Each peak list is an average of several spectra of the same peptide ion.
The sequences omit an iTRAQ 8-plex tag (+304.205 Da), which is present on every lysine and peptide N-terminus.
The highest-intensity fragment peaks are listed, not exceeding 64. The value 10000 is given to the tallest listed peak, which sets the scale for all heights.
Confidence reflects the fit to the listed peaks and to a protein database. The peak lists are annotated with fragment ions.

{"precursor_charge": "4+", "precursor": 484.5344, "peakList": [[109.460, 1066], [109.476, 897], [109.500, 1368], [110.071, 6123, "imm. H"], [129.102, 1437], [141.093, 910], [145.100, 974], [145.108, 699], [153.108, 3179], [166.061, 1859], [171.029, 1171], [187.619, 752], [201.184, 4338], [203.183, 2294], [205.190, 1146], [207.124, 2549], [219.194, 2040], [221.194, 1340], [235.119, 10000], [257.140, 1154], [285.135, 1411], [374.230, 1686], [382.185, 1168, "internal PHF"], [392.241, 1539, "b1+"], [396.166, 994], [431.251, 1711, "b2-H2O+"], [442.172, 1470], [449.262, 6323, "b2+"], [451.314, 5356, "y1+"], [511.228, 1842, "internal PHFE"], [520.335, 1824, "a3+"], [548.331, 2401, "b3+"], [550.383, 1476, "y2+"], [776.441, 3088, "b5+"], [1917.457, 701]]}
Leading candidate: SGVIDPHFEVVK, confident
Elemental formula: C75[13C]14H143N21[15N]2O24
Theoretical neutral mass: 1934.1087 Da
Bond coverage: 6 of 11
Source protein: Anaerobic nitrite reductase AHB2 (AHB2, O24521)
Residues: 104-115
Species: Arabidopsis thaliana

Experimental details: Origin (species): Arabidopsis thaliana. Which fragmentation method? HCD.